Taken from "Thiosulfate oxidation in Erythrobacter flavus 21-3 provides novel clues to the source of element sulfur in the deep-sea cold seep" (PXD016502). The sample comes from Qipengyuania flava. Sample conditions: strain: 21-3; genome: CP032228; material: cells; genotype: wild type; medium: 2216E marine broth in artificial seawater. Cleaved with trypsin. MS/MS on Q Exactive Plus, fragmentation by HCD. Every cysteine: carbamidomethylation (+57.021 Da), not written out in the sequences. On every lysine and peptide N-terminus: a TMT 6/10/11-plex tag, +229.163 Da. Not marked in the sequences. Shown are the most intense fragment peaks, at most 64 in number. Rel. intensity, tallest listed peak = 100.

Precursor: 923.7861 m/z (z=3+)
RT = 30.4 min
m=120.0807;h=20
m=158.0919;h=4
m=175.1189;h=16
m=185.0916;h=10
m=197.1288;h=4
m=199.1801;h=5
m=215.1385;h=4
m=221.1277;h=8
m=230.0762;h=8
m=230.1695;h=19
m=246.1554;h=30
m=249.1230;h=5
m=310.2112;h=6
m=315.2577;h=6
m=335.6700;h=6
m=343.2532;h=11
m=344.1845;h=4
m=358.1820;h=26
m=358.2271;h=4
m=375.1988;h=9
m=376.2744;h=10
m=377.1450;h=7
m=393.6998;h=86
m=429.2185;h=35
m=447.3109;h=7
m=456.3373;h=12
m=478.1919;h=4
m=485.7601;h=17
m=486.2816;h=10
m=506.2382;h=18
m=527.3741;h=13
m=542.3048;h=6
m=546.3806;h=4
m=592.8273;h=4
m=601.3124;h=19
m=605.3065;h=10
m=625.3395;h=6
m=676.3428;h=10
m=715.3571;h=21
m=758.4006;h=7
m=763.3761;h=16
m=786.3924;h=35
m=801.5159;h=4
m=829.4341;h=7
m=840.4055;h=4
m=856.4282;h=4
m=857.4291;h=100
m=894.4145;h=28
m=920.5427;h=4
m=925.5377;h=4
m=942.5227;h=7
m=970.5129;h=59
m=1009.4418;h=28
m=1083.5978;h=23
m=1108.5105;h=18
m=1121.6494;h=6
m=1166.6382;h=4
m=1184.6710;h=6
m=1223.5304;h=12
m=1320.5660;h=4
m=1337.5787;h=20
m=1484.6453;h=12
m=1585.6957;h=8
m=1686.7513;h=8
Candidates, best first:
- GAQDNAALLTTFNDVDMSAVMEAR (99%)
Modified residues: only the fixed ones | Elemental formula: C113[13C]4H190N31[15N]O41S2 | Share of listed intensity explained: 67% | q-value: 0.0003 | Observed mass: 2768.336 Da | Residues the ladder does not order: G1-A2
What each peak is:
857.4291	b7
970.5129	b8
786.3924	b6
246.1554	y2
894.4145	y8
1009.4418	y9
1083.5978	b9
715.3571	b5
1337.5787	y12
120.0807	imm(F)
601.3124	b4
230.1695	tag ion
506.2382	y4
1108.5105	y10
763.3761	y7
175.1189	y1
1484.6453	y13
1223.5304	y11
486.2816	b3
605.3065	y5
676.3428	y6
375.1988	y3
230.0762	internal DN
221.1277	internal TF-CO
1585.6957	y14
1686.7513	y15
829.4341	a7
758.4006	a6
377.1450	internal FND
942.5227	a8
249.1230	internal TF
358.2271	b2
1166.6382	b10-H2O
158.0919	y1-NH3
840.4055	b7-NH3
197.1288	internal LT-H2O
215.1385	internal LT
478.1919	internal TFND